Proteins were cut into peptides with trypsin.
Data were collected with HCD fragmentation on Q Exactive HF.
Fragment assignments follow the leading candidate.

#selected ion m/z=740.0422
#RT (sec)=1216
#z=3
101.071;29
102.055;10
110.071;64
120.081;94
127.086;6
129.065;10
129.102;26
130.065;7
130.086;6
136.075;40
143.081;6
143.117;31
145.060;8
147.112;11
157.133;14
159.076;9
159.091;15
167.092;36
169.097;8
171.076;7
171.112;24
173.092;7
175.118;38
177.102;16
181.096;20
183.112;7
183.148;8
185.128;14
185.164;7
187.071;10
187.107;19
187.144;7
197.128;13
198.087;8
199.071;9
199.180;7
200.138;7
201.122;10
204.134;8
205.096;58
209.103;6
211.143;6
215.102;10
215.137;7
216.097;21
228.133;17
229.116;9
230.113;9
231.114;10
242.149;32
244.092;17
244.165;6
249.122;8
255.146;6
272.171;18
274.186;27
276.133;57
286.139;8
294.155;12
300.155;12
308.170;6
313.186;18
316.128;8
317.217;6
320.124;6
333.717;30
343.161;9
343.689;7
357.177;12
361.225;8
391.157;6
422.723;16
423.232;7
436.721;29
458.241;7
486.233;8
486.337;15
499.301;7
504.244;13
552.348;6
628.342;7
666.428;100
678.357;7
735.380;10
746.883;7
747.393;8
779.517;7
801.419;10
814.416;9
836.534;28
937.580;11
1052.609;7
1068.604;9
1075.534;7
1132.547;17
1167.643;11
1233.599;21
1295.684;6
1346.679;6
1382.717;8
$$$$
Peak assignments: 120.081 (Imm-F); 110.071 (Imm-H); 276.133 (b5++); 175.118 (y1); 436.721 (b8++); 101.071 (a1); 216.097 (a2); 1233.599 (y11); 272.171 (y2); 1132.547 (y10); 244.092 (b2); 159.091 (Imm-W); 357.177 (int. ENI); 102.055 (Imm-E); 735.380 (b7); 129.065 (b1); 343.161 (b3); 814.416 (y6); 628.342 (y5); 499.301 (y4); 1075.534 (y9); 423.232 (int. AHLT); 308.170 (int. VHA); 255.146 (y2-NH3); 1346.679 (y12)
ID: [Carbamidomethyl]-ADVHAIAHLTGGGFWENIPR
Match probability: 0.40
Next best: ADVH[Carbamidomethyl]AIAHLTGGGFWENIPR [0.25]; ADVHAIAH[Carbamidomethyl]LTGGGFWENIPR [0.20]
Observed mass: 2217.105 Da